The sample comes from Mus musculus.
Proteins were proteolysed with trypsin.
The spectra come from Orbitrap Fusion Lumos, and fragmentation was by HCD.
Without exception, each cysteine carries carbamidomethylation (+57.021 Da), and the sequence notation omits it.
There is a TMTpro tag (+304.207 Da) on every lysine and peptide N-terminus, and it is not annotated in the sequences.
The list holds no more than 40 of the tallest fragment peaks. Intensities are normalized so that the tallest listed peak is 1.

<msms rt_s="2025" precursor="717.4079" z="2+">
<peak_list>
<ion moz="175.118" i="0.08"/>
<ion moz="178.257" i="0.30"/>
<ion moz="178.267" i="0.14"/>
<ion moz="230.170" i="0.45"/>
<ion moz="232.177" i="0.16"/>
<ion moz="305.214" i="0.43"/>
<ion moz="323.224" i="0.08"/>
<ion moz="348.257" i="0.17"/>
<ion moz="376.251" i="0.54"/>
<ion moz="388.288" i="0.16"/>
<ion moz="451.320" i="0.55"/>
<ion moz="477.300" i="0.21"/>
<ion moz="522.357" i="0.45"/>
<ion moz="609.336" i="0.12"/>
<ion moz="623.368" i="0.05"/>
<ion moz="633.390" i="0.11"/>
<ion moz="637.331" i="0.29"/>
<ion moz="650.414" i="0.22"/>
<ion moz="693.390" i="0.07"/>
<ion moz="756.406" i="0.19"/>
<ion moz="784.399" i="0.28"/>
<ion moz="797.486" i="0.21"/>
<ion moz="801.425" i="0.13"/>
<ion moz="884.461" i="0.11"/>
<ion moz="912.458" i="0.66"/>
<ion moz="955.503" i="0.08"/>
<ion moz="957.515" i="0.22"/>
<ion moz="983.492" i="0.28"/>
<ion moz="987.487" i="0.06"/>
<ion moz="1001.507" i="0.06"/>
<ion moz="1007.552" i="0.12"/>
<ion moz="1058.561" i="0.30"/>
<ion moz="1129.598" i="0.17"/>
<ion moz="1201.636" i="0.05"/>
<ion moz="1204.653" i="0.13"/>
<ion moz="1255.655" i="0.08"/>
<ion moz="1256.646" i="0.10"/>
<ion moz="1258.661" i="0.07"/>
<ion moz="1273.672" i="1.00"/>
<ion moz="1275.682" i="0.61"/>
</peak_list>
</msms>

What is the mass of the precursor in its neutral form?
That works out to 1432.801 Da: (m/z − 1.00728) × 2.

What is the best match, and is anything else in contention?
ATCFQAK (secure, 99%)

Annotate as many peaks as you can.
- intact tag, 305.214
- a1, 348.257
- b1, 376.251
- y1, 451.320
- b2, 477.300
- y2, 522.357
- a3, 609.336
- y3-NH3, 633.390
- b3, 637.331
- y3, 650.414
- a4, 756.406
- b4, 784.399
- y4, 797.486
- a5, 884.461
- b5, 912.458
- a6, 955.503
- y5, 957.515
- b6, 983.492
- y6, 1058.561

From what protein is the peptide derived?
Afamin (Afm, O89020), residues 199 to 205.

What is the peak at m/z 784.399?
m/z: 784.399 | Ion: b4 | Description: the first 4 residues (ATCF), charge 1+

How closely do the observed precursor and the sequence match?
That is an error of +1.3 ppm, since the calculated m/z is 717.4070.